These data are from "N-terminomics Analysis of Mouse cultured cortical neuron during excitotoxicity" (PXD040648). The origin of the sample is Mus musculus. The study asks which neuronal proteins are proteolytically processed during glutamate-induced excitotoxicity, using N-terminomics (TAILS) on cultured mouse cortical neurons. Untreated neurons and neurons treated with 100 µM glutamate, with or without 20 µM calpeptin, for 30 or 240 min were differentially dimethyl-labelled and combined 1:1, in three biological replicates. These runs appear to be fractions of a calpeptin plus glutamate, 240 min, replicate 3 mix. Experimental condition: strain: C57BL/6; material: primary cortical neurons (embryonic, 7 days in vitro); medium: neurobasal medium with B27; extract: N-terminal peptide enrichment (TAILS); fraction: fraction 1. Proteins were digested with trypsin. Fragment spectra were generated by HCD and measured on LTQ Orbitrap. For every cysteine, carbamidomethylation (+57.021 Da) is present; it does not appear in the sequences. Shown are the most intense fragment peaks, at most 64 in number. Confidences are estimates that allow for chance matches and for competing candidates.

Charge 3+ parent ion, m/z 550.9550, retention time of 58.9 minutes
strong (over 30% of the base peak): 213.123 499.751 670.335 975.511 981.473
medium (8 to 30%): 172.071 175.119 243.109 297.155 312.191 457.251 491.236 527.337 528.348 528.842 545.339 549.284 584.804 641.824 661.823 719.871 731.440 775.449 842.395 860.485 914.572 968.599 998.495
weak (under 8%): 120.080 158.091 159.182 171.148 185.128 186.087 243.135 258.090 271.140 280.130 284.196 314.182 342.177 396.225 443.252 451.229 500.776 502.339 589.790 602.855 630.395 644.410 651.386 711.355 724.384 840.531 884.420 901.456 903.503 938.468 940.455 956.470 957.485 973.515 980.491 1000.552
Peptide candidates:
#1 [Acetyl]-AVVGNAVPCGARPGGAR (prob. 99%)
Elemental formula: C68H115N25O21S | Calculated monoisotopic mass: 1649.8420 Da | Error: +0.7 ppm | Share of listed intensity explained: 55% | Backbone bonds with an ion: 9 of 16 | Protein's organism: Mus musculus | Measured neutral mass: 1649.843 Da | Residues the ladder does not order: A1-V2, C9-R12, P13-A16
Ion assignments: 175.12 y1, 457.25 y5, 451.23 y9(2+), 998.50 y10, 499.75 y10(2+), 549.28 y11(2+), 584.80 y12(2+), 641.82 y13(2+), 670.34 y14(2+), 719.87 y15(2+), 213.12 b2, 312.19 b3, 158.09 y1-NH3, 724.38 y8-NH3, 884.42 y9-NH3, 981.47 y10-NH3, 491.24 y10-NH3(2+), 661.82 y14-NH3(2+), 711.36 y15-NH3(2+), 185.13 a2, 284.20 a3, 172.07 int. GN, 186.09 int. NA, 243.11 int. GNA, 258.09 int. PC, 271.14 int. VGN, 342.18 int. VGNA